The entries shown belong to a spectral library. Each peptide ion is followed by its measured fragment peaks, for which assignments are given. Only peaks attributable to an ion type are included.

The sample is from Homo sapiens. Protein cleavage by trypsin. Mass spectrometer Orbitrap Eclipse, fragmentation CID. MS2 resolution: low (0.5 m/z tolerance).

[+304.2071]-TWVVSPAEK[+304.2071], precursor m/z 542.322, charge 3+
375.00 100 y4++
395.97 17 b4++
418.57 52 y5++
439.58 28 b5++
451.37 22 y1
452.38 6 y1 13C
467.98 5 y6++
523.66 15 b7++
580.42 15 y2
581.38 6 y2 13C
651.42 5 y3
691.44 9 b3
748.49 13 y4
790.49 16 b4
877.58 21 b5
Reliability: very strong, 99%